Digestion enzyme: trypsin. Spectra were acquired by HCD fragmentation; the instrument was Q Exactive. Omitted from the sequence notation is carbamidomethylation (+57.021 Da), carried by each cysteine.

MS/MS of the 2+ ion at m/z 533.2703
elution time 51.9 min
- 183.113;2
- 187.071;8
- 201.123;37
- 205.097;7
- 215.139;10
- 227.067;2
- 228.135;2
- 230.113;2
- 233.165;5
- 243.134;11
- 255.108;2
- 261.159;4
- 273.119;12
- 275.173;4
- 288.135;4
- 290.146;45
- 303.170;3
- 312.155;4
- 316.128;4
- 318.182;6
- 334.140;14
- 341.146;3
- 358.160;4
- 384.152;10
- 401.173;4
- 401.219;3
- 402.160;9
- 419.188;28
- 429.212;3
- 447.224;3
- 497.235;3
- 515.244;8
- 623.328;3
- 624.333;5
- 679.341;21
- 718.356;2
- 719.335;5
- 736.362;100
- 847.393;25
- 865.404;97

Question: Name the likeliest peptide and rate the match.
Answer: SLEGFLEDR
Probability: 90%

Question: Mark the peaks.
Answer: 183.113 b2-H2O; 187.071 int(EG); 201.123 b2; 205.097 int(GF); 215.139 int(LE-CO); 233.165 int(FL-CO); 243.134 int(LE); 261.159 int(FL); 273.119 y2-NH3; 290.146 y2; 312.155 b3-H2O; 316.128 int(EGF-H2O); 318.182 int(GFL); 334.140 int(EGF); 358.160 int(LED); 402.160 y3-NH3; 419.188 y3; 447.224 int(LEGF); 515.244 y4-NH3; 679.341 y5; 718.356 y6-H2O; 719.335 y6-NH3; 736.362 y6; 847.393 y7-H2O; 865.404 y7